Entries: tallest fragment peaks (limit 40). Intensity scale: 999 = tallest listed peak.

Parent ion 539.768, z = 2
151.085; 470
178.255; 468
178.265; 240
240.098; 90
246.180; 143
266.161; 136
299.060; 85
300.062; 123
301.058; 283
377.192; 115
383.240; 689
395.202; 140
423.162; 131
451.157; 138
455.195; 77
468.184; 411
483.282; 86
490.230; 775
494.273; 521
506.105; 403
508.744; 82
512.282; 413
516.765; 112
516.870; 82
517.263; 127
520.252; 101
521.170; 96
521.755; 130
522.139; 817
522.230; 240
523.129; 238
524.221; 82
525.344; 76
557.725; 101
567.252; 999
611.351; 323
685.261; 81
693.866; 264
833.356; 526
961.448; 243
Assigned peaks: 567.252: b5, 383.240: y3, 833.356: b7, 494.273: y4-H2O, 512.282: y4, 468.184: b4, 611.351: y5, 961.448: b8, 246.180: y2, 395.202: EHK internal, 451.157: b4-NH3, 266.161: HK internal, 377.192: EHK-H2O internal, 240.098: b2
Best candidate: [Gln->pyro-Glu]-QQNNVEHKV
Reliability: 0.99
Alternatives: none found
Modified residues: cyclisation to pyroglutamate on the N-terminus
Elemental formula: C45H71N15O16
Calculated mass: 1077.5203 Da
Intensity explained: 46%
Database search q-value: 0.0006
Species: Homo sapiens
Measured neutral mass: 1077.521 Da

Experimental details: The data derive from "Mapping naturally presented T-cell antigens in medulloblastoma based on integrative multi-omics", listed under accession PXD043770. Sample from Homo sapiens. The sample: material: brain tumor tissue; clinical group: medulloblastoma; extract: HLA class I immunoprecipitation (W6/32). Sample preparation did not include digestion with a protease. Run on Orbitrap Fusion Lumos, fragmented with CID.